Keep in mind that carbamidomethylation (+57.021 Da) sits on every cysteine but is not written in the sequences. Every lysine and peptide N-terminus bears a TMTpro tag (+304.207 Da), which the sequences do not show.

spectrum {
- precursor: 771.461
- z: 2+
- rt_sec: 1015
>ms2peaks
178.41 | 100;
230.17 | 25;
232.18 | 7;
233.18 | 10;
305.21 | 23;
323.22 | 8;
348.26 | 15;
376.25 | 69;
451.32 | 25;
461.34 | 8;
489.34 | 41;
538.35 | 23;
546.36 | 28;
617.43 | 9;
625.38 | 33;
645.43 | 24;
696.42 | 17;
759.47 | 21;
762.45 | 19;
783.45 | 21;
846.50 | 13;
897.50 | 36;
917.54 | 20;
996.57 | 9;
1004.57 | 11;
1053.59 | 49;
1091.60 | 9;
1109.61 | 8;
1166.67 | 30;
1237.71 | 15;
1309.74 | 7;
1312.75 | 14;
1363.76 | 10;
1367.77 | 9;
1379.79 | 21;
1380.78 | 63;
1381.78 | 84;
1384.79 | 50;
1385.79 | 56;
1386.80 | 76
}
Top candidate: AIGVNSASSK, probability 99%
PTMs: only the fixed ones
Formula: C54[13C]14H118N14[15N]4O21
Monoisotopic mass: 1540.9070 Da
Matched intensity: 49%
Backbone bonds with an ion: 9 of 9
Source protein: Protein enabled homolog (ENAH, Q8N8S7)
Species: Homo sapiens
Observed mass: 1540.907 Da
Residues the ladder does not order: none
Labelled peaks: cleaved tag at 305.21, a1 at 348.26, b1 at 376.25, y1 at 451.32, a2 at 461.34, b2 at 489.34, y2 at 538.35, b3 at 546.36, a4 at 617.43, y3 at 625.38, b4 at 645.43, y4 at 696.42, b5 at 759.47, precursor-H2O++ at 762.45, y5 at 783.45, b6 at 846.50, y6 at 897.50, b7 at 917.54, y7 at 996.57, b8 at 1004.57, y8 at 1053.59, b9 at 1091.60, y9 at 1166.67

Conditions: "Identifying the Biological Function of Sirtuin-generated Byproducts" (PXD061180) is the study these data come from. Taxon: Homo sapiens. Sample conditions: strain: HCT116; material: cell lysate; extract: soluble fraction after 48-58 °C heat gradient; multiplexed treatments: water control, O-acetyl-ADP-ribose, ADP-ribose, nicotinamide, NAD, AMP (1 mM each). Protease: trypsin. The mass spectrometer used was Orbitrap Fusion Lumos, with HCD as the fragmentation method.